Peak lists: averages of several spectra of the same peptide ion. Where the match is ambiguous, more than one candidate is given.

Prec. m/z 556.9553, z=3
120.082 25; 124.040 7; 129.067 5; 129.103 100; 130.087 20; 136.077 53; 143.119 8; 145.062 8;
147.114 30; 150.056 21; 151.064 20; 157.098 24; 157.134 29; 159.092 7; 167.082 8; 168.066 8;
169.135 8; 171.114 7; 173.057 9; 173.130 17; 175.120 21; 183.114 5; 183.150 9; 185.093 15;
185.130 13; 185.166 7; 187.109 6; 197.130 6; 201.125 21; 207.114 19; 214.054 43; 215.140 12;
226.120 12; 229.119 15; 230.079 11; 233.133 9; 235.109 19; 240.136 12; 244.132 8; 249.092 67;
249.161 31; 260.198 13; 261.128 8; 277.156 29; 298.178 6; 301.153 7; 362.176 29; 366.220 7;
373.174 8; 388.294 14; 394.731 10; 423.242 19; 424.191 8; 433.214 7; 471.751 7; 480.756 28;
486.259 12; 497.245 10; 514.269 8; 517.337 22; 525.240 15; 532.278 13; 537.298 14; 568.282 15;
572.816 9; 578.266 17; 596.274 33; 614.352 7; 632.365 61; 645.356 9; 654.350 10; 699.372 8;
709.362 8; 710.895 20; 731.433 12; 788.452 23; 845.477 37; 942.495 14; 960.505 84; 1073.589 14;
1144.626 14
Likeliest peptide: TM(+15.99)LYAIN(+0.98)GGVDEKLK
How sure: 0.99
Calculated monoisotopic mass: 1667.8440 Da; Explained intensity: 79%; Bond coverage: 13 of 14; Source protein: Formate acetyltransferase 1 (pflB, P09373); Protein positions: 442-456; Protein's organism: Escherichia coli; Residues whose order the peaks leave open: T1-M2
Marked peaks:
129.10  y(1)-H2O
130.09  y(1)-NH3
136.08  immonium Y
145.06  int N(+0.98)G-CO
147.11  y(1)
157.10  int GV
157.13  int AI-CO
173.06  int N(+0.98)G
185.09  b(2)-CH4SO
185.13  int AI
201.13  int IN(+0.98)-CO
207.11  int YA-CO
229.12  int IN(+0.98)
230.08  int N(+0.98)GG
233.13  int M(+15.99)L-CO
235.11  int YA
249.09  b(2)
249.16  int LY-CO
260.20  y(2)
261.13  int M(+15.99)L
277.16  int LY
298.18  b(3)-CH4SO
362.18  b(3)
366.22  y(6)++
373.17  int DEK
388.29  y(3)
394.73  y(7)++
423.24  y(8)++
424.19  int M(+15.99)LY
471.75  y(9)-H2O++
480.76  y(9)++
486.26  int DEKL
497.25  a(4)
517.34  y(4)
525.24  b(4)
532.28  b(5)-CH4SO
537.30  y(10)++
568.28  a(5)
572.82  y(11)++
578.27  b(5)-H2O
596.27  b(5)
614.35  y(5)-H2O
632.37  y(5)
645.36  b(6)-CH4SO
654.35  y(12)++
709.36  b(6)
710.90  y(13)++
731.43  y(6)
788.45  y(7)
845.48  y(8)
942.50  y(9)-H2O
960.51  y(9)
1073.59  y(10)
1144.63  y(11)

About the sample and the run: Sampled organism(s): Escherichia coli. Fragment ions were generated by HCD.